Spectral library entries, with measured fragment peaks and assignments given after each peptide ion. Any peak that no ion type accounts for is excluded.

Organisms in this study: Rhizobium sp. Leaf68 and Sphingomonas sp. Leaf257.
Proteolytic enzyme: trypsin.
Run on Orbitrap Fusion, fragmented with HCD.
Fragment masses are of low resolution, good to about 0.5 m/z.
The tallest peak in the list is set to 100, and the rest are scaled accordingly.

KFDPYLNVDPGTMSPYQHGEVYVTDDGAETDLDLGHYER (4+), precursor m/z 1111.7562
peak_mz=136.0; y=42; ann=imm(Y)
peak_mz=175.1; y=46; ann=y1
peak_mz=276.1; y=34; ann=b2
peak_mz=304.2; y=39; ann=y2
peak_mz=373.2; y=35; ann=b3-H2O
peak_mz=391.2; y=96; ann=b3
peak_mz=467.1; y=42; ann=y3
peak_mz=604.3; y=42; ann=y4
peak_mz=661.2; y=92; ann=y5
peak_mz=662.2; y=47; ann=y5 iso1
peak_mz=774.5; y=100; ann=y6
peak_mz=775.6; y=39; ann=y6 iso1
peak_mz=889.5; y=75; ann=y7
peak_mz=890.5; y=50; ann=y7 iso1
peak_mz=977.6; y=43; ann=b8 or b17²⁺
peak_mz=1002.4; y=34; ann=y8
peak_mz=1092.6; y=67; ann=b9
peak_mz=1093.6; y=51; ann=b9 iso1
Confidence: high

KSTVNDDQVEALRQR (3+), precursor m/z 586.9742
peak_mz=175.0; y=5; ann=y1
peak_mz=216.0; y=2; ann=b2
peak_mz=500.4; y=21; ann=y8²⁺
peak_mz=557.9; y=16; ann=y9²⁺
peak_mz=581.3; y=28; ann=prec-H2O³⁺
peak_mz=672.5; y=22; ann=y11²⁺
peak_mz=722.0; y=15; ann=y12²⁺
peak_mz=772.5; y=46; ann=y6 or y13²⁺
peak_mz=816.1; y=100; ann=y14²⁺
peak_mz=999.5; y=2; ann=y8
Confidence: high

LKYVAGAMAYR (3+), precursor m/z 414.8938
peak_mz=136.1; y=39; ann=imm(Y)
peak_mz=158.0; y=8; ann=y1-NH3
peak_mz=175.1; y=48; ann=y1
peak_mz=242.2; y=6; ann=b2
peak_mz=270.9; y=9; ann=y4²⁺
peak_mz=321.3; y=17; ann=y2-NH3
peak_mz=338.2; y=33; ann=y2
peak_mz=392.2; y=8; ann=y3-NH3
peak_mz=409.3; y=100; ann=y3
peak_mz=410.2; y=14; ann=y3 iso1
peak_mz=476.3; y=9; ann=a4
peak_mz=540.3; y=56; ann=y4
peak_mz=541.2; y=13; ann=y4 iso1
peak_mz=611.4; y=6; ann=y5
peak_mz=632.4; y=7; ann=b6
peak_mz=633.4; y=4; ann=b6 iso1
peak_mz=668.4; y=21; ann=y6
peak_mz=669.3; y=7; ann=y6 iso1
peak_mz=703.5; y=9; ann=b7
peak_mz=739.4; y=8; ann=y7
Confidence: high

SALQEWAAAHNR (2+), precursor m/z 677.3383
peak_mz=131.1; y=17; ann=a2
peak_mz=157.1; y=16; ann=y1-H2O
peak_mz=175.1; y=30; ann=y1
peak_mz=254.1; y=10; ann=b3-H2O
peak_mz=272.1; y=39; ann=b3
peak_mz=289.2; y=27; ann=y2
peak_mz=383.2; y=10; ann=b4-NH3
peak_mz=400.2; y=17; ann=b4
peak_mz=426.2; y=35; ann=y3
peak_mz=497.2; y=56; ann=y4
peak_mz=498.3; y=16; ann=y4 iso1
peak_mz=529.3; y=18; ann=b5
peak_mz=551.3; y=11; ann=y5-NH3
peak_mz=568.3; y=71; ann=y5
peak_mz=569.2; y=17; ann=y5 iso1
peak_mz=639.3; y=100; ann=y6
peak_mz=640.4; y=19; ann=y6 iso1
peak_mz=668.4; y=19; ann=prec-H2O²⁺
peak_mz=825.4; y=85; ann=y7
peak_mz=826.5; y=22; ann=y7 iso1
peak_mz=954.5; y=66; ann=y8
peak_mz=955.5; y=11; ann=y8 iso1
peak_mz=1065.5; y=9; ann=b10
peak_mz=1082.5; y=25; ann=y9
Confidence: high

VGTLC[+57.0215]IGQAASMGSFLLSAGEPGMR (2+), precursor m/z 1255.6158
peak_mz=175.1; y=7; ann=y1
peak_mz=240.2; y=8; ann=b3-H2O
peak_mz=258.1; y=11; ann=b3
peak_mz=343.3; y=5; ann=a4
peak_mz=353.2; y=8; ann=b4-H2O
peak_mz=371.3; y=6; ann=b4
peak_mz=442.2; y=4; ann=y4-H2O
peak_mz=443.3; y=8; ann=y4-NH3
peak_mz=460.2; y=100; ann=y4
peak_mz=461.2; y=17; ann=y4 iso1
peak_mz=503.3; y=4; ann=a5
peak_mz=513.2; y=14; ann=b5-H2O
peak_mz=514.2; y=3; ann=b5-H2O iso1
peak_mz=531.4; y=6; ann=b5
peak_mz=572.3; y=4; ann=y5-NH3
peak_mz=616.3; y=5; ann=a6
peak_mz=626.3; y=15; ann=b6-H2O
peak_mz=627.5; y=6; ann=b6-H2O iso1
peak_mz=646.3; y=34; ann=y6
peak_mz=647.3; y=11; ann=y6 iso1
peak_mz=673.3; y=6; ann=a7
peak_mz=717.4; y=22; ann=y7
peak_mz=718.4; y=7; ann=y7 iso1
peak_mz=801.4; y=6; ann=a8
peak_mz=804.4; y=33; ann=y8
peak_mz=805.4; y=13; ann=y8 iso1
peak_mz=829.5; y=5; ann=b8
peak_mz=882.4; y=7; ann=b9-H2O
peak_mz=917.5; y=19; ann=y9
peak_mz=918.5; y=7; ann=y9 iso1
peak_mz=954.6; y=4; ann=b10-NH3
peak_mz=971.5; y=4; ann=b10
peak_mz=1030.5; y=10; ann=y10
peak_mz=1031.6; y=4; ann=y10 iso1
peak_mz=1610.7; y=3; ann=y16
Confidence: high

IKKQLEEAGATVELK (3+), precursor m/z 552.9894
peak_mz=129.1; y=89; ann=y1-H2O
peak_mz=147.1; y=31; ann=y1
peak_mz=242.2; y=17; ann=b2
peak_mz=260.2; y=48; ann=y2
peak_mz=342.2; y=9; ann=a3
peak_mz=389.3; y=18; ann=y3
peak_mz=435.3; y=6; ann=b7²⁺
peak_mz=470.8; y=16; ann=b8²⁺
peak_mz=480.4; y=6; ann=b4-H2O
peak_mz=488.3; y=21; ann=y4
peak_mz=498.4; y=16; ann=b4
peak_mz=547.0; y=24; ann=prec-H2O³⁺
peak_mz=585.3; y=7; ann=b11²⁺
peak_mz=589.3; y=42; ann=y5
peak_mz=590.3; y=18; ann=y5 iso1
peak_mz=635.1; y=16; ann=b12²⁺
peak_mz=660.3; y=37; ann=y6
peak_mz=661.3; y=8; ann=y6 iso1
peak_mz=699.3; y=26; ann=b13²⁺ or y13-H2O²⁺
peak_mz=708.5; y=46; ann=y13²⁺
peak_mz=717.5; y=100; ann=y7
peak_mz=718.4; y=17; ann=y7 iso1
peak_mz=740.4; y=8; ann=b6
peak_mz=772.5; y=42; ann=y14²⁺
peak_mz=788.5; y=49; ann=y8
peak_mz=789.4; y=12; ann=y8 iso1
peak_mz=917.6; y=41; ann=y9
peak_mz=918.6; y=9; ann=y9 iso1
peak_mz=1046.7; y=8; ann=y10
Confidence: high